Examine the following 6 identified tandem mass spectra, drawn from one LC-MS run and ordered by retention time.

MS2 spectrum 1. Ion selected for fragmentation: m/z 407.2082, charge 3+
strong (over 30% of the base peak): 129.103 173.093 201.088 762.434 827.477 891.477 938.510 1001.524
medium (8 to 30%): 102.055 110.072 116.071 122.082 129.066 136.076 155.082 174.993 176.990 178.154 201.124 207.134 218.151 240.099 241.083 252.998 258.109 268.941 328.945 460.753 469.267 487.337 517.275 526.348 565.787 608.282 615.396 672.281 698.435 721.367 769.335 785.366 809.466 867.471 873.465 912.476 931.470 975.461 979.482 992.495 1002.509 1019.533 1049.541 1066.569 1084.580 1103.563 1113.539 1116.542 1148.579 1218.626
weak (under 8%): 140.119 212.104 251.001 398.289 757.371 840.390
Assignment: AEQEM(ox)QRIKA - 99%
Explained peaks:
173.093  a2
1001.524  y8-H2O
762.434  y6
891.477  y7
201.088  b2
827.477  y7-CH4SO
1002.509  y8-NH3
102.055  immonium E
1066.569  b9-CH4SO
1148.579  y9
218.151  y2
698.435  y6-CH4SO
615.396  y5
1113.539  b9-NH3
201.124  y2-NH3
873.465  y7-H2O
1019.533  y8
1084.580  y9-CH4SO
565.787  b9(2+)
487.337  y4
526.348  internal QRIK
398.289  internal RIK

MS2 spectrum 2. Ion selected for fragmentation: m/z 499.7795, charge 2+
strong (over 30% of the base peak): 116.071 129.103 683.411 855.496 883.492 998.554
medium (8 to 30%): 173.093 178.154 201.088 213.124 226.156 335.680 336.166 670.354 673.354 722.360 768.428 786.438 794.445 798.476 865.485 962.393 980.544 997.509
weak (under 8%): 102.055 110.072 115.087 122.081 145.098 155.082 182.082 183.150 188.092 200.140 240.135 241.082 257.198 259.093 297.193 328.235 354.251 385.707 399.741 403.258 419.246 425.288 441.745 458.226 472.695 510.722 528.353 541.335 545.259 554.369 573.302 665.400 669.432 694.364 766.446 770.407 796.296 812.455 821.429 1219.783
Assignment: AEEKSKPIP - 99%
Explained peaks:
998.554  parent
883.492  b8
855.496  a8
116.071  y1
201.088  b2
173.093  a2
865.485  b8-H2O
673.354  b6
798.476  y7
669.432  y6
385.707  b7(2+)
545.259  b5
770.407  b7
458.226  b4
102.055  immonium E
541.335  y5
399.741  y7(2+)

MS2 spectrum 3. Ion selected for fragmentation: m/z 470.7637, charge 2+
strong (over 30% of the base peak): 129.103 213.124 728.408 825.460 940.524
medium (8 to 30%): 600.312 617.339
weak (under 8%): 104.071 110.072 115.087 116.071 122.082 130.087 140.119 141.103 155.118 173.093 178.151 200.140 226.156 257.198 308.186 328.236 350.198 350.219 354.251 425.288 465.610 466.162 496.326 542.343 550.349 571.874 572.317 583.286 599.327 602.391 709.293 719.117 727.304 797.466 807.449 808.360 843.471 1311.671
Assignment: GERSGLKPP - 90%
Explained peaks:
728.408  b7
213.124  y2
825.460  b8
940.524  parent
600.312  b6
226.156  internal KP
116.071  y1
572.317  a6
797.466  a8
807.449  b8-H2O
583.286  b6-NH3

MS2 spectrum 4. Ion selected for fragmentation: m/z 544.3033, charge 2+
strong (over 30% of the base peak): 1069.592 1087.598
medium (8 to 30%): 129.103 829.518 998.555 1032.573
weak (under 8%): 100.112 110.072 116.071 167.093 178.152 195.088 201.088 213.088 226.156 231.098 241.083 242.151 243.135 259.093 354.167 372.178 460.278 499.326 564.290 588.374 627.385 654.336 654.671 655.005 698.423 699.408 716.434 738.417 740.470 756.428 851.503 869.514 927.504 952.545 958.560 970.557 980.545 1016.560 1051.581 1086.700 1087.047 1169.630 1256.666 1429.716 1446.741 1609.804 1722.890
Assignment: EEIQKKLEA - 99%
Explained peaks:
1087.598  parent
829.518  y7
998.555  b8
259.093  b2
716.434  y6
980.545  b8-H2O
588.374  y5
851.503  b7-H2O
201.088  y2-H2O
958.560  y8
231.098  a2
869.514  b7
460.278  y4
241.083  b2-H2O
699.408  y6-NH3
970.557  a8
698.423  y6-H2O
354.167  b3-H2O
499.326  internal KKLE
756.428  b6
738.417  b6-H2O
372.178  b3

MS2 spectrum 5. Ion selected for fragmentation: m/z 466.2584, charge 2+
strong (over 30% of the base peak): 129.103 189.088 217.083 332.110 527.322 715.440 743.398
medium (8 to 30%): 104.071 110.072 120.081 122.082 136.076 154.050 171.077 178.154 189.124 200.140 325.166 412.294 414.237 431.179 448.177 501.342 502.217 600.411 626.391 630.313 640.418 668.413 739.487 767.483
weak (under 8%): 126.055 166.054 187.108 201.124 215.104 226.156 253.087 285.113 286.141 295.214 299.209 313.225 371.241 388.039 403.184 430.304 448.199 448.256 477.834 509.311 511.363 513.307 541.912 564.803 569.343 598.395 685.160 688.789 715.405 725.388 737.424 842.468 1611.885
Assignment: SEDVAKIVA - 99%
Explained peaks:
189.088  a2
743.398  b7
217.083  b2
715.440  y7
332.110  b3
501.342  y5
412.294  y4-H2O
502.217  b5
189.124  y2
600.411  y6
414.237  internal DVAK
630.313  b6
431.179  b4
725.388  b7-H2O
430.304  y4
286.141  internal DVA
313.225  internal AKI
403.184  a4
842.468  b8
715.405  a7
299.209  internal VAK

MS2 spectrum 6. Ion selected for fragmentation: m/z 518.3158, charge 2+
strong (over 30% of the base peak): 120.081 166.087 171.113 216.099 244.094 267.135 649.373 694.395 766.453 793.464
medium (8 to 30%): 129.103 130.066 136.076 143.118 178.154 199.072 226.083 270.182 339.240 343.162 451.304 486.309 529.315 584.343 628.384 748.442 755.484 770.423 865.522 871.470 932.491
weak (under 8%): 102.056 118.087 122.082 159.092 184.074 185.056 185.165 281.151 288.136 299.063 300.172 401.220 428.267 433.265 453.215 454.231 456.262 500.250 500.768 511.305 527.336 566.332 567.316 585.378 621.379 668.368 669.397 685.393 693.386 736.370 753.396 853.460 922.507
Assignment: AVVPKIFYV - 98%
Explained peaks:
766.453  y6
120.081  immonium F
171.113  b2
649.373  internal PKIFY
143.118  a2
865.522  y7
486.309  internal PKIF
136.076  immonium Y
755.484  b7
270.182  b3
339.240  internal PKI
281.151  y2
118.087  y1
669.397  y5
433.265  y7(2+)
Likely also present: NEVKLWTF [z=2] - y1 166.087, b2 244.094, y2 267.135, b3 343.162, y3 453.215, b5 584.343, y5 694.395, b6 770.423, y6 793.464, b7 871.470, y7 922.507

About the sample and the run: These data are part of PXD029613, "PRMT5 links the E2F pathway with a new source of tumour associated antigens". Sample organism: Homo sapiens. The sample: strain: HCT116; material: colon cancer cells. The experiment did not involve protease digestion of the sample. Instrument for these spectra: Orbitrap Fusion Lumos.